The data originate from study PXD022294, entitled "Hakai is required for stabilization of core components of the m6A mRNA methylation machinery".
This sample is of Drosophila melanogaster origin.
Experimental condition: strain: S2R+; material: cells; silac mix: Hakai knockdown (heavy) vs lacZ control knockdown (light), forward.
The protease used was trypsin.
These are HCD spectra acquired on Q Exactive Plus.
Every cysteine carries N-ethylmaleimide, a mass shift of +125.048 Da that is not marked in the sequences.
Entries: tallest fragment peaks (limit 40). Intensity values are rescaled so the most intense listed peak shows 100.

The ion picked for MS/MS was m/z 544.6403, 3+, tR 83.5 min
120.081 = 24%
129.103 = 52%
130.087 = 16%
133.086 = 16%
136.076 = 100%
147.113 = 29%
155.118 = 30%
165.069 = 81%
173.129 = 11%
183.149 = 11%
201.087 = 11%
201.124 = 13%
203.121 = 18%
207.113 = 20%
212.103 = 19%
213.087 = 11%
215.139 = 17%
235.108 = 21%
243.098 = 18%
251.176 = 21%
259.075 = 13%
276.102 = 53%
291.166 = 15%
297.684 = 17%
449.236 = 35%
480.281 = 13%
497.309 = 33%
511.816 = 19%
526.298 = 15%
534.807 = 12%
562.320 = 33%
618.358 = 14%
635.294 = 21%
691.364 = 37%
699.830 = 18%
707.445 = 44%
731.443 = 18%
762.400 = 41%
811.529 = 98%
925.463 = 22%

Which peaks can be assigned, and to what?
147.113 [y1 +K], 291.166 [y3 +SG], 449.236 [y5 +SA], 562.320 [y6 +I], 691.364 [y7 +E], 762.400 [y8 +A], 925.463 [y9 +Y], 497.309 [b5], 297.684 [b6^2+ +P], 707.445 [b7 +L], 129.103 [y1-H2O], 130.087 [y1-NH3], 480.281 [b5-NH3], 136.076 [imm(Y)]

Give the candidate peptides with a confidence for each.
GTKPLPLYAEISASGK
Reliability: 0.99

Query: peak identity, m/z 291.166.
Ion y3 is the peak at m/z 291.166: the last 3 residues (SGK), charge 1+.